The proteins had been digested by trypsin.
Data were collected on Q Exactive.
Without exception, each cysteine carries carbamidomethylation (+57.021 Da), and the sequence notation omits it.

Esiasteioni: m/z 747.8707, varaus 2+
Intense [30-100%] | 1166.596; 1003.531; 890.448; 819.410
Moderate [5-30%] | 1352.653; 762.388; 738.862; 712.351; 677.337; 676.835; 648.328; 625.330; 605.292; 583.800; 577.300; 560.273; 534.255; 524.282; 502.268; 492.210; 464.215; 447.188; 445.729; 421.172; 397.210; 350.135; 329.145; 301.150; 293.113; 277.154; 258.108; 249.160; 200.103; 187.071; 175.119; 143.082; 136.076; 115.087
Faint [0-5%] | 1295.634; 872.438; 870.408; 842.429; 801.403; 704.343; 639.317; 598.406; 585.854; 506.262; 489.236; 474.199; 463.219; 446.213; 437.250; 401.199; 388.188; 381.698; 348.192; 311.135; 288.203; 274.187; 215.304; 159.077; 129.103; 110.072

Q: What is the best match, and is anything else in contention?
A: AAGEYLAGHTSYVR (0.99)

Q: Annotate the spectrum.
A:
110.072 → immonium H
115.087 → a2
136.076 → immonium Y
143.082 → b2
159.077 → int(GE-CO)
175.119 → y1
187.071 → int(GE)
200.103 → b3
249.160 → int(YL-CO)
258.108 → int(AGE)
274.187 → y2
277.154 → int(YL)
293.113 → int(EY)
301.150 → a4
311.135 → b4-H2O
329.145 → b4
348.192 → int(YLA)
350.135 → int(GEY)
421.172 → int(AGEY)
437.250 → y3
445.729 → y8^2+
463.219 → int(GEYL)
464.215 → a5
474.199 → b5-H2O
492.210 → b5
502.268 → y9^2+
524.282 → y4
577.300 → a6
583.800 → y10^2+
605.292 → b6
625.330 → y5
639.317 → y11-H2O^2+
648.328 → y11^2+
676.835 → y12^2+
677.337 → y12^2+ isotope
712.351 → y13^2+
738.862 → p-H2O^2+
762.388 → y6
801.403 → y7-H2O
819.410 → y7
870.408 → b9
872.438 → y8-H2O
890.448 → y8
1003.531 → y9
1166.596 → y10
1295.634 → y11
1352.653 → y12

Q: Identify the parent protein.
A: Aldehyde dehydrogenase (FRAAL6022, Q0RD28), residues 125 to 138.

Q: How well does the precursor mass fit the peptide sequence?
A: Computed m/z 747.8704, giving +0.4 ppm error.

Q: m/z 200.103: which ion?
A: m/z 200.103: b3, the first 3 residues (AAG), charge 1+.

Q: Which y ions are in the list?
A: y1, y2, y3, y4, y5, y6, y7, y8, y9, y10, y11, y12 and y13.